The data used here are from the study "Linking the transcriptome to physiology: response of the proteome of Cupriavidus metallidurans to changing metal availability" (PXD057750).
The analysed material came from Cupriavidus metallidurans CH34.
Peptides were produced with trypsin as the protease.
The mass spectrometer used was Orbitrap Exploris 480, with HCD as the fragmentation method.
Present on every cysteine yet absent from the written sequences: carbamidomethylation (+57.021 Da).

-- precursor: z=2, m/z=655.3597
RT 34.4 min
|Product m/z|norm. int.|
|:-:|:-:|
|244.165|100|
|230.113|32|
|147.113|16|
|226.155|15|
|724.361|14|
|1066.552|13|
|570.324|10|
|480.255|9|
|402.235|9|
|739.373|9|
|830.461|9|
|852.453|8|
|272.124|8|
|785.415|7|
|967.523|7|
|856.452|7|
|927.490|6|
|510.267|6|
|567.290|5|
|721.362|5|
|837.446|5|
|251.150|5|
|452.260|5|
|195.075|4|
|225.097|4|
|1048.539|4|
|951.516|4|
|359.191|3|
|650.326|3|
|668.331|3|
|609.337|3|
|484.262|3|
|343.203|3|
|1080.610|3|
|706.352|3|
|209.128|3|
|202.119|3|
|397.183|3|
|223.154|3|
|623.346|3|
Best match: TQIHSTALVDPK
Confidence in the match: secure
Alternative assignments: none
Precursor error: +0.8 ppm
Matched intensity: 75%
Cleavages seen: 10 of 11
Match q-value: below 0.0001
Source protein: Acyl-[acyl-carrier-protein]--UDP-N-acetylglucosamine O-acyltransferase (lpxA, Q1LNE6)
Protein positions: 2-13
Residues whose order the peaks leave open: T1-Q2
Ions assigned: 147.113 y1, 202.119 a2, 223.154 internal IH-CO, 225.097 internal HS, 226.155 y2-H2O, 230.113 b2, 244.165 y2, 251.150 internal IH, 359.191 y3, 397.183 internal HSTA, 452.260 a4, 480.255 b4, 484.262 y9(2+), 567.290 b5, 650.326 b6-H2O, 668.331 b6, 721.362 b7-H2O, 739.373 b7, 830.461 y8, 852.453 b8, 951.516 b9, 967.523 y9, 1048.539 b10-H2O, 1066.552 b10, 1080.610 y10